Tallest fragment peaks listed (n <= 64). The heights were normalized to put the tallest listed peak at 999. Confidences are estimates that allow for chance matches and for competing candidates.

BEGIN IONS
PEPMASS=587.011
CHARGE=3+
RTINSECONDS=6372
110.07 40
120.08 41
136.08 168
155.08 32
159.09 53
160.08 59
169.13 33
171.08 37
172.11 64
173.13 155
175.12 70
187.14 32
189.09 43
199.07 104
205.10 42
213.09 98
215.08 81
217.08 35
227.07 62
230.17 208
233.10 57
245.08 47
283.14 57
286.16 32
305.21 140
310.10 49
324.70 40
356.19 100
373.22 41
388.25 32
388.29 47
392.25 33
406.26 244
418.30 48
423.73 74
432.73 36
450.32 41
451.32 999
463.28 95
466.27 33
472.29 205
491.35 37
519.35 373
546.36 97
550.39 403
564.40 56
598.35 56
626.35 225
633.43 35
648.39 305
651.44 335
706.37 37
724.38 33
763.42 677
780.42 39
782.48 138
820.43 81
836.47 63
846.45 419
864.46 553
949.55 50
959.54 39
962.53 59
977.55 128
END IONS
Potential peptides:
1. (tmtpro)-TIEDTLMTVK(tmtpro) | 0.99
Modified residues: a TMTpro tag on the N-terminus and a TMTpro tag on K10; Formula: C65[13C]14H137N13[15N]4O24S; Backbone bonds with an ion: 9 of 9; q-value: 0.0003; Protein match: Arfaptin-1 (ARFIP1, P53367); Protein's organism: Homo sapiens; Observed mass: 1758.011 Da
Matched peaks:
451.32	y1
550.39	y2
651.44	y3
782.48	y4
406.26	b1
519.35	b2
648.39	b3
763.42	b4
864.46	b5
977.55	b6
633.43	y3-H2O
846.45	b5-H2O
959.54	b6-H2O
491.35	a2
836.47	a5
949.55	a6
189.09	internal DT-CO
199.07	internal DT-H2O
205.10	internal MT-CO
215.08	internal MT-H2O
217.08	internal DT
227.07	internal ED-H2O
233.10	internal MT
245.08	internal ED
305.21	tag ion

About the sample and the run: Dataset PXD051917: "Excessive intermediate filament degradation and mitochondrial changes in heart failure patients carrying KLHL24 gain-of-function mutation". The sample material stems from Homo sapiens. The protease used was trypsin. Acquired on Orbitrap Exploris 480 with HCD.